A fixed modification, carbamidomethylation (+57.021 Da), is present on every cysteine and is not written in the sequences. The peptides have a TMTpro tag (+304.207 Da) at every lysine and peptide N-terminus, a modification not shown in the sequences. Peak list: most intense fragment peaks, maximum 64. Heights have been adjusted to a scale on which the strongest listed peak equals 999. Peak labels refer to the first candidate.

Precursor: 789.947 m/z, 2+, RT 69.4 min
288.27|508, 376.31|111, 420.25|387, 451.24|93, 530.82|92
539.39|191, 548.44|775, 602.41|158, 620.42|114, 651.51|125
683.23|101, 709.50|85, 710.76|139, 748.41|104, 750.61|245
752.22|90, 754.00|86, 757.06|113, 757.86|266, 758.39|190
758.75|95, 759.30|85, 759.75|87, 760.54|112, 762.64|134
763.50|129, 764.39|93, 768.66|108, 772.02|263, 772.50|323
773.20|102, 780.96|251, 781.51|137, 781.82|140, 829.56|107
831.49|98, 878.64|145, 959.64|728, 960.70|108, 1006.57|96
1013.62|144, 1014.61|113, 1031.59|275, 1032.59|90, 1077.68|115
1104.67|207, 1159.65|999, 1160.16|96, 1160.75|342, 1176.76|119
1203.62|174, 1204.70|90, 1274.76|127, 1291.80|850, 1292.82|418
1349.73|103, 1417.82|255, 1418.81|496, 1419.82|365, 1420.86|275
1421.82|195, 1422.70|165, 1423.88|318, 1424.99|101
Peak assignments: 288.27 y2, 829.56 y7, 1203.62 y10, 602.41 y10++, 376.31 b1, 651.51 b3, 750.61 b4, 878.64 b5, 1006.57 b6, 1077.68 b7, 1176.76 b8, 1291.80 b9, 1159.65 b8-NH3, 1274.76 b9-NH3, 780.96 parent-H2O++, 1204.70 y10 M+1, 1292.82 b9 M+1
Likeliest peptide: AFQVQQAVDLR
How sure: 0.99
Modified residues: only the fixed ones
Molecular formula: C64[13C]7H116N18[15N]2O20
Calculated mass: 1577.8850 Da
Matched intensity: 34%
Bond coverage: 8 of 10
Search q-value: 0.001
Source protein: Bone morphogenetic protein 1 (BMP1, P13497)
Species: Homo sapiens
Neutral mass: 1577.879 Da
Stretches of unproven order: F2-Q3, L10-R11

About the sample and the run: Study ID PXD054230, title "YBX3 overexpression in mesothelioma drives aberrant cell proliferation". organism=Homo sapiens. The sample: material: cultured cells; extract: OOPS interface (RNA-bound proteins); mixed conditions: mesothelioma patient-derived cell lines 7T, 8T, 13T and healthy primary control cells. The proteins underwent trypsin digestion. MS2 spectra: CID, acquired on Orbitrap Fusion Lumos. Fragments were measured at unit resolution, so match them within 0.5 m/z.